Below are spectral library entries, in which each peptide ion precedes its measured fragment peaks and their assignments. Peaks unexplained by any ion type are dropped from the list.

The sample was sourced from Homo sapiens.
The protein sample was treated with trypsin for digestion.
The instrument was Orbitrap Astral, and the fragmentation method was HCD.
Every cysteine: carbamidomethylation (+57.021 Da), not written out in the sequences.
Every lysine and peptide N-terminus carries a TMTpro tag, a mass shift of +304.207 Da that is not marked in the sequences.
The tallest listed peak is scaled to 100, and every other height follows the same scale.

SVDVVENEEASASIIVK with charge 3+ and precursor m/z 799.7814
305.213 <18>[tag ion] 373.137 <19>[int ENE] 451.319 <100>[y1] 550.387 <70>[y2]
606.339 <56>[b3] 663.471 <53>[y3] 705.409 <81>[b4] 776.482 <18>[a5]
776.561 <16>[y4] 804.479 <88>[b5] 933.520 <50>[b6] 934.623 <15>[y6]
1047.563 <11>[b7]
Certainty: 0.99

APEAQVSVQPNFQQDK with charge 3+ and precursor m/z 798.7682
120.081 <19>[imm. F] 159.113 <9>[int VS-CO] 187.107 <23>[int VS] 200.102 <22>[int AQ]
212.102 <27>[int PN] 276.132 <8>[int FQ] 359.172 <17>[int PNF] 376.254 <100>[b1]
451.319 <41>[y1] 485.267 <22>[y5^2+] 566.348 <47>[y2] 590.812 <15>[y7^2+]
602.345 <85>[b3] 655.374 <12>[b4-H2O] 673.385 <79>[b4] 676.390 <14>[y3-H2O]
677.379 <14>[y3-NH3] 694.406 <16>[y3] 704.383 <15>[y9^2+] 801.442 <76>[b5]
805.451 <16>[y4-NH3] 900.519 <25>[b6] 969.536 <46>[y5] 987.549 <19>[b7]
1180.627 <46>[y7] 1308.696 <12>[y8]
Certainty: 0.99

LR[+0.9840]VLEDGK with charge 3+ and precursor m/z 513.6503
185.167 <5>[int VL-CO] 213.159 <8>[int VL] 215.139 <13>[int LE-CO] 226.163 <5>[y1^2+]
243.132 <21>[int LE] 288.197 <26>[b2^2+] 305.214 <30>[tag ion] 358.159 <4>[int LED]
390.302 <8>[a1] 418.299 <46>[b1] 433.250 <5>[y5^2+] 451.318 <16>[y1]
508.341 <85>[y2] 558.355 <63>[b2-NH3] 575.382 <70>[b2] 605.357 <4>[y3-H2O]
623.369 <100>[y3] 646.454 <9>[a3] 657.425 <78>[b3-NH3] 674.450 <80>[b3]
734.403 <31>[y4-H2O] 752.411 <45>[y4] 770.509 <25>[b4-NH3] 787.532 <9>[b4]
865.497 <12>[y5] 899.551 <5>[b5-NH3]
Certainty: 0.90